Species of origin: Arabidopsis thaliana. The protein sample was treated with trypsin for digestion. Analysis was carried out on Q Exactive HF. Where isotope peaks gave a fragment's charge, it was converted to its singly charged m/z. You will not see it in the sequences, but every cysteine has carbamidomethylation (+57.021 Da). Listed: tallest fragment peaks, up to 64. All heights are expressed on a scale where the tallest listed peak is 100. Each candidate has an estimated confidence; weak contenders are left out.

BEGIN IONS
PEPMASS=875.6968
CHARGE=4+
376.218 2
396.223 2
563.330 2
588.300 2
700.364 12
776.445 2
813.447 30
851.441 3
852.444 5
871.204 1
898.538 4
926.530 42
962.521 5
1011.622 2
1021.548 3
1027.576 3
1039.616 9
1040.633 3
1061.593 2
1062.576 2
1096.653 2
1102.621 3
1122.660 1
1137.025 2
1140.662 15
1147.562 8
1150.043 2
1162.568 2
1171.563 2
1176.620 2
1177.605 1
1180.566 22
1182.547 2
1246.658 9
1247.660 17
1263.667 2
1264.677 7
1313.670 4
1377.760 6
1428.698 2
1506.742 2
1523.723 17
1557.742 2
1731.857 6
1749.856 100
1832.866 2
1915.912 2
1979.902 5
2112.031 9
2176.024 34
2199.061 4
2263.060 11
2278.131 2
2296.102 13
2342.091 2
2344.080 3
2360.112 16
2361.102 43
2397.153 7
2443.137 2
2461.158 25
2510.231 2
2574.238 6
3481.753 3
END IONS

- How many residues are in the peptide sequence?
  A total of 29 residues.

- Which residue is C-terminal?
  Arginine (R).

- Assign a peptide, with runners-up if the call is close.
  LRDLSDIIITPSPVM(+15.99)FQEDHDVWNVQLFR (0.99)

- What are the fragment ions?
  - y19 iso1, 2361.102
- b8, 926.530
- y17, 2176.024
- b7, 813.447
- y20, 2461.158
- y19^2, 1180.566
- y19, 2360.112
- b10, 1140.662
- y19-64, 2296.102
- b6, 700.364
- y18, 2263.060
- y17-64, 2112.031
- b9, 1039.616
- y20-64, 2397.153
- y21, 2574.238
- y15, 1979.902
- y7, 962.521
- a8, 898.538
- y10, 1313.670
- y18-64, 2199.061
- y4, 563.330
- a9, 1011.622
- y14, 1832.866
- y15-64, 1915.912
- y6, 776.445
- y11, 1428.698
- y8, 1061.593
- y12, 1557.742
- y21-64, 2510.231
- y9, 1176.620
- y19-18, 2342.091
- y20-18, 2443.137
- y19-18^2, 1171.563
- b10-18, 1122.660
- precursor-18^4, 871.204

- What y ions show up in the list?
  y4, y6, y7, y8, y9, y10, y11, y12, y14, y15, y17, y18, y19, y20 and y21.

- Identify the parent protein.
  Phospholipase D alpha 1 (PLDALPHA1, Q38882), residues 440 to 468 (shared; other genes: 2).

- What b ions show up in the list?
  b6, b7, b8, b9 and b10.

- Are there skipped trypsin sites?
  1, namely after R2.